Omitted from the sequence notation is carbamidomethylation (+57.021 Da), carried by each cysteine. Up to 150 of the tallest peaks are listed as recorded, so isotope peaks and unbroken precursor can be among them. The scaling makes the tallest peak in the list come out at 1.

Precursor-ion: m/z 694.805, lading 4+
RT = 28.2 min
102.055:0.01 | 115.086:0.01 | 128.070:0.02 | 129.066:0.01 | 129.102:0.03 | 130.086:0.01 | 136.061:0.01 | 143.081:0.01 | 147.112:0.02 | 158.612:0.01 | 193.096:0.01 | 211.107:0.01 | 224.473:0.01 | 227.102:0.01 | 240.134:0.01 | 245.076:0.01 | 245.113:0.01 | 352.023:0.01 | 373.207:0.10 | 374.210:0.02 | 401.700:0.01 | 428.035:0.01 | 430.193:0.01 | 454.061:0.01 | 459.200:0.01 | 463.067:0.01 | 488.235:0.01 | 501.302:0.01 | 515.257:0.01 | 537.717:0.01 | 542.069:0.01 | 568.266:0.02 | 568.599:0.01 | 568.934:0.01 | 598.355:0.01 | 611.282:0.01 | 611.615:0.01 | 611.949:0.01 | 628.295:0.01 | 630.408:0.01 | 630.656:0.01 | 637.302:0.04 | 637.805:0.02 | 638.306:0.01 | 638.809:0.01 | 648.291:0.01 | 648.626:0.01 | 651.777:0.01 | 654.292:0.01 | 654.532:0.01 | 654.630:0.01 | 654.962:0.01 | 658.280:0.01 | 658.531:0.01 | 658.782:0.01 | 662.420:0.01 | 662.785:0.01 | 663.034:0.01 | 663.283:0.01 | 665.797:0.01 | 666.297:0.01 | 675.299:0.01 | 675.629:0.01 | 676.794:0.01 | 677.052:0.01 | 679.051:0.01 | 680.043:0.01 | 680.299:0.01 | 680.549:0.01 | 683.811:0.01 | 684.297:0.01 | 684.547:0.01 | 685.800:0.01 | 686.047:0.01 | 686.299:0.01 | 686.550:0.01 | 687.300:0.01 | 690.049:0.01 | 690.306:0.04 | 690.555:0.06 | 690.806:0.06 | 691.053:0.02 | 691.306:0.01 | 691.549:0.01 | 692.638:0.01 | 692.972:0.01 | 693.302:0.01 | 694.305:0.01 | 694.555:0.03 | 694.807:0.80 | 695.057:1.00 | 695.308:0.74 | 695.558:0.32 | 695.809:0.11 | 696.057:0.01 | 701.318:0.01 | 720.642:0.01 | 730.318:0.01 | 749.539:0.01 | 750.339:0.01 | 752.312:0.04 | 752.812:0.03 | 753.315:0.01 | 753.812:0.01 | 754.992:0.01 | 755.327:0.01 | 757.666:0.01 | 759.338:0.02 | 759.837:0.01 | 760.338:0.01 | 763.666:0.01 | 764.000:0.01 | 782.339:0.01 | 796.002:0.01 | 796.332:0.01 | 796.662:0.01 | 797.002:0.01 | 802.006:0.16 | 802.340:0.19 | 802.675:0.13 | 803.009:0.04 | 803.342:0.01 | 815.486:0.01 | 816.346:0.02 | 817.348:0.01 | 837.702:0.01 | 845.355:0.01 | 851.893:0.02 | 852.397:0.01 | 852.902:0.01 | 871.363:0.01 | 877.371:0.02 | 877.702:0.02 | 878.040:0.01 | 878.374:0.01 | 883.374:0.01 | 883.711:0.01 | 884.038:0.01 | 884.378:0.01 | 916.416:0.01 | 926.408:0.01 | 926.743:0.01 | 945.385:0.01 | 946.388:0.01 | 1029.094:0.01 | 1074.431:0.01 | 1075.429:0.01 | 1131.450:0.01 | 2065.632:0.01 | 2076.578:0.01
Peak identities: 695.057 -> parent++++ isotope; 694.807 -> parent++++; 695.308 -> parent++++ 2nd isotope; 695.558 -> parent++++ 3rd isotope; 802.340 -> b22+++ isotope; 802.006 -> b22+++; 802.675 -> b22+++ 2nd isotope; 373.207 -> y3; 690.806 -> parent-NH3++++ isotope; 690.555 -> parent-NH3++++; 637.302 -> y11++; 752.312 -> b14++; 690.306 -> parent-H2O++++; 803.009 -> b22+++ 3rd isotope; 752.812 -> b14++ isotope; 129.102 -> y1-H2O; 691.053 -> parent-NH3++++ 2nd isotope; 374.210 -> y3 isotope; 147.112 -> y1; 877.702 -> b24+++ isotope; 851.893 -> y15++; 816.346 -> b8; 568.266 -> y15+++; 877.371 -> b24+++; 637.805 -> y11++ isotope; 759.338 -> y13++; 852.397 -> y15++ isotope; 102.055 -> Imm-E; 878.040 -> b24+++ 2nd isotope; 753.315 -> b14++ 2nd isotope; 691.306 -> parent-NH3++++ 3rd isotope; 916.416 -> y16++; 654.630 -> y17+++ isotope; 759.837 -> y13++ isotope; 654.962 -> y17+++ 2nd isotope; 1074.431 -> b10; 945.385 -> b9; 878.374 -> b24+++ 3rd isotope; 817.348 -> b8 isotope; 654.292 -> y17+++; 227.102 -> internal PE; 130.086 -> y1-NH3; 638.306 -> y11++ 2nd isotope; 568.934 -> y15+++ 2nd isotope; 568.599 -> y15+++ isotope; 686.299 -> y12-NH3++; 685.800 -> b13-H2O++; 692.638 -> y18+++; 684.297 -> b7-NH3; 692.972 -> y18+++ isotope; 515.257 -> b5; 946.388 -> b9 isotope; 763.666 -> b21+++; 680.549 -> y24++++; 760.338 -> y13++ 2nd isotope; 701.318 -> b7; 693.302 -> y18+++ 2nd isotope; 852.902 -> y15++ 2nd isotope; 488.235 -> y4; 1075.429 -> b10 isotope; 611.949 -> y16+++ 2nd isotope; 611.282 -> y16+++; 638.809 -> y11++ 3rd isotope; 753.812 -> b14++ 3rd isotope; 750.339 -> y13-H2O++; 401.700 -> y7++; 764.000 -> b21+++ isotope; 245.076 -> internal ED; 1131.450 -> b11; 611.615 -> y16+++ isotope; 628.295 -> y11-H2O++; 537.717 -> b10++; 720.642 -> b20+++; 430.193 -> internal GKED
Best candidate: GSRVDGEDEEGKEDGREEGKEDPEK - very strong, 99%
Modified residues: none
Calculated mass: 2775.2067 Da
Matched intensity: 90%
Cleavages seen: 14 of 24
Protein match: A-kinase anchor protein 8-like (AKAP8L, Q9ULX6)
Taxon: Homo sapiens
Order not shown by the fragments: S2-D5, G6-E7, E13-D14, G15-E18, G19-K20, P23-E24

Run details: Source species: Homo sapiens. Protein digestion was performed with trypsin. The data were collected using HCD fragmentation.